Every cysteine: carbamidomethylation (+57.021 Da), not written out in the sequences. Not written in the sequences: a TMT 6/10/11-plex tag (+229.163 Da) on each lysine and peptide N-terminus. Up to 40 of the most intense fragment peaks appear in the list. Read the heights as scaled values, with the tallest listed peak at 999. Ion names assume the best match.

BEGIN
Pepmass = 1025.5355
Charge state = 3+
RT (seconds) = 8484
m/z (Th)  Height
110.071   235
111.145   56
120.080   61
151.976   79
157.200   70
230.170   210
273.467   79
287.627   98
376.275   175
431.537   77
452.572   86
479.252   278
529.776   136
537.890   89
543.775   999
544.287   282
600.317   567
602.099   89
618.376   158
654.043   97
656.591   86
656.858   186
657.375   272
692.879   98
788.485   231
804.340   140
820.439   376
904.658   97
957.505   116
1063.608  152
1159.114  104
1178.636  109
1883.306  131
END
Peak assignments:
* 376.275 = y1+ +K
* 618.376 = y3+ +QN
* 788.485 = y5+ +GL
* 1063.608 = y7+ +FQ
* 1178.636 = y8+ +D
* 544.287 = b3+ +AQD
* 657.375 = b4+ +L
* 820.439 = b5+ +Y
* 957.505 = b6+ +H
* 479.252 = b6++
* 543.775 = b7++ +E
* 600.317 = b8++ +L
* 656.858 = b9++ +L
* 110.071 = immonium H
* 120.080 = immonium F
* 230.170 = cleaved tag
Best hit: AQDLYHELLAQEGQADFQGLQNK
Reliability: 0.99
Modifications: only the fixed ones
Formula: C130[13C]8H214N34[15N]2O43
Error: -0.9 ppm
Bond coverage: 12 of 22
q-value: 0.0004
Protein: Vitellogenin domain-containing protein (APOB, A0ABI7X5H2)
Position in protein: 4018-4040
Species: Felis catus
Measured neutral mass: 3073.585 Da
Order taken from the database: A1-D3, A10-A15, F17-Q18, G19-L20, Q21-N22

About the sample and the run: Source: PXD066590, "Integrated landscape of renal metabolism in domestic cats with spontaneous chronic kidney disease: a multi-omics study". The origin of the sample is Felis catus. Sample details: material: kidney medulla. The digest was prepared with trypsin. Run on Orbitrap Fusion Lumos.